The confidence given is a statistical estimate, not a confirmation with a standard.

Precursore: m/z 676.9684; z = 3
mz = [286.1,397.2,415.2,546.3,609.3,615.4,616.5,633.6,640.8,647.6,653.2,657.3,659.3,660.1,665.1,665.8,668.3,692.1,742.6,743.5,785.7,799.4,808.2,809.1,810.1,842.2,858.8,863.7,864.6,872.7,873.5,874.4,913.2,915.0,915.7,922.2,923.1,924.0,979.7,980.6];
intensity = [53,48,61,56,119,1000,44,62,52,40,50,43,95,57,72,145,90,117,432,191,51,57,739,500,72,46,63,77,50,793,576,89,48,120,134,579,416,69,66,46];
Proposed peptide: ADVEMTC[Carbamidomethyl]FTYDGIEHIK (confidence 0.90)
Modified residues: carbamidomethylation on C7 | Matched intensity: 53% | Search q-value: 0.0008 | Source protein: S1 motif domain-containing protein (CHLRE_12g490000v5, A0A2K3D261) | Position in protein: 198-214 | Species: Chlamydomonas reinhardtii | Precursor neutral mass: 2027.883 Da
Peak annotations: 692.1: y11²⁺ | 742.6: y12²⁺ | 808.2: y13²⁺ | 872.7: y14²⁺ | 922.2: y15²⁺ | 615.4: y15³⁺ | 979.7: y16²⁺ | 286.1: b3 | 415.2: b4 | 546.3: b5

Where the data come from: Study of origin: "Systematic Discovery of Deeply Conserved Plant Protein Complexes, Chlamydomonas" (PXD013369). The sample was obtained from Chlamydomonas reinhardtii. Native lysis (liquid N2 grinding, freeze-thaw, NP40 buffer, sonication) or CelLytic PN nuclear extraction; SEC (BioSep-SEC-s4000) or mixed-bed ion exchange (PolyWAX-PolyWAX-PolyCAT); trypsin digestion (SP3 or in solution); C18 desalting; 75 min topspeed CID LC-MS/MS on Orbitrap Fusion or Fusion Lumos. Sample conditions: run type: fraction series; strain: UTEX 2337 (cell wall-less); material: whole cells; extract: nuclear extract (CelLytic PN kit); method: size exclusion fractionation (BioSep-SEC-s4000), Orbitrap Fusion; fraction: 34. Digestion of the proteins employed trypsin. Fragment tolerance: 0.5 m/z.